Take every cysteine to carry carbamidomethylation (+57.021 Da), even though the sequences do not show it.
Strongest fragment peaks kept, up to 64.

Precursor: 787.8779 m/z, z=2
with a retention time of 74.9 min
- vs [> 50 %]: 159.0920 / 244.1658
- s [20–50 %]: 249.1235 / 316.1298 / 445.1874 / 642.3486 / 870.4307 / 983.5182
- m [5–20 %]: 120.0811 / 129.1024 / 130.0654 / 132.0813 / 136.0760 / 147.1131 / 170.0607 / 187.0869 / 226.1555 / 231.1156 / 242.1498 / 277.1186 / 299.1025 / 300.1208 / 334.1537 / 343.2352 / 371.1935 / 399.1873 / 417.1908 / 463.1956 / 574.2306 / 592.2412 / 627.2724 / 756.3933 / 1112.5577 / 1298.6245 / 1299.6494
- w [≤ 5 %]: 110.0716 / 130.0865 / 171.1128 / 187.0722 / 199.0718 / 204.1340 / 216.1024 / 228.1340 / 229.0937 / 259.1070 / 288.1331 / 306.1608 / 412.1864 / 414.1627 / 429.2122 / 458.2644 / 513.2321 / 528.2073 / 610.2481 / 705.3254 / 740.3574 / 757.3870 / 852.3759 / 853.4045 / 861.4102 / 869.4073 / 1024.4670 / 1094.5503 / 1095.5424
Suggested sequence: EFWELNNPSDVPK 99%
Mods: none; Formula: C72H103N17O23; Monoisotopic mass: 1573.7413 Da; Share of listed intensity explained: 79%; Cleavages seen: 10 of 12; Order not shown by the fragments: E1-F2, P8-S9
Annotation:
159.0920  imm. W
244.1658  y2
249.1235  a2
642.3486  y6
870.4307  y8
316.1298  internal-WE
983.5182  y9
445.1874  b3-H2O
1112.5577  y10
277.1186  b2
147.1131  y1
129.1024  y1-H2O
756.3933  y7
120.0811  imm. F
399.1873  internal-PSDV
343.2352  y3
463.1956  b3
592.2412  b4
226.1555  y2-H2O
574.2306  b4-H2O
300.1208  internal-PSD
1298.6245  y11
334.1537  internal-FW
1095.5424  y10-NH3
288.1331  internal-WE-CO
259.1070  b2-H2O
130.0865  y1-NH3
429.2122  internal-WEL
414.1627  internal-NPSD
853.4045  y8-NH3
458.2644  y4
705.3254  b5
229.0937  internal-NN
306.1608  internal-FW-CO
1094.5503  y10-H2O
228.1340  internal-LN

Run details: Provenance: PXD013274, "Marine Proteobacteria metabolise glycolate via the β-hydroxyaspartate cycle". Source species: Paracoccus denitrificans PD1222. Sample details: strain: PD1222; material: cells; time: mid-exponential phase; extract: SDS lysate, tryptic peptides (SP3). Protease: trypsin. Recorded on Q Exactive.